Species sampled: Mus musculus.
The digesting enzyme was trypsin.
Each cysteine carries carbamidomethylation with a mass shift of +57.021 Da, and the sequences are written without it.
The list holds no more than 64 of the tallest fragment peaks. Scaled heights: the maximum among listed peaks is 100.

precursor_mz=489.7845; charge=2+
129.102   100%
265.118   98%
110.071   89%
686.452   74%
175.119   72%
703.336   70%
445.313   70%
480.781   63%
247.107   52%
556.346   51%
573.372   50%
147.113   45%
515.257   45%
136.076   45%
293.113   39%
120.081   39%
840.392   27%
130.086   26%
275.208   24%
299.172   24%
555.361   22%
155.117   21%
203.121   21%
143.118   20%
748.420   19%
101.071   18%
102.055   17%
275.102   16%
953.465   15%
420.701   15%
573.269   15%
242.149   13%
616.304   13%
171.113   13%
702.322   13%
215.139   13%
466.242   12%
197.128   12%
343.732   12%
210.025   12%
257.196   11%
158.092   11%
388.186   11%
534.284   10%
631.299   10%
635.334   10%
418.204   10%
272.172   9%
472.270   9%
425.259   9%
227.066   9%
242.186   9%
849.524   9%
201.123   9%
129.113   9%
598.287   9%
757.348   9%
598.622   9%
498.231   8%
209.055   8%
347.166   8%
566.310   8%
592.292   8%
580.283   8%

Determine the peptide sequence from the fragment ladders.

Neutral precursor mass: 977.554 Da, from m/z 489.7845 at charge 2+.

Take water plus a proton (19.018) as the start and read the y series from the C-terminus:
y1 147.113: +128.095 = K
y2 275.208: +128.095 = K
y4 445.313: +170.105 = a gap consistent with A + V, or G + L/I
y5 573.372: +128.059 = Q
y6 686.452: +113.080 = L/I
y7 849.524: +163.072 = Y
MH+ - last y ion: 129.04 = E

Result: EYLQ<170.105>KK, incomplete where a mass is shown. Each L may be isoleucine.

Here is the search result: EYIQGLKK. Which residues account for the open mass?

Gap 170.105 -> GL (170.106)
Whole peptide: calculated 977.555 Da, measured 977.554.

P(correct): 99%
Peak assignments:
m/z 147.113: y1 +K
m/z 275.208: y2 +K
m/z 445.313: y4 +GL
m/z 573.372: y5 +Q
m/z 686.452: y6 +I
m/z 343.732: y6(2+)
m/z 849.524: y7 +Y
m/z 425.259: y7(2+)
m/z 293.113: b2 +EY
m/z 129.102: y1-H2O
m/z 130.086: y1-NH3
m/z 257.196: y2-H2O
m/z 556.346: y5-NH3
m/z 275.102: b2-H2O
m/z 388.186: b3-H2O
m/z 573.269: b5-H2O
m/z 102.055: a1
m/z 265.118: a2
m/z 480.781: precursor-H2O(2+)
m/z 242.149: int. IQ
m/z 242.186: int. LK
m/z 299.172: int. IQG
m/z 101.071: imm. Q
m/z 136.076: imm. Y
Likely interfering peptide: VADRSPTEM[Oxidation]LHSTPAGDR (4+), giving b2 171.113, y1 175.119, y3 347.166, y4 418.204, y5 515.257, y6 616.304, y7 703.336, y8 840.392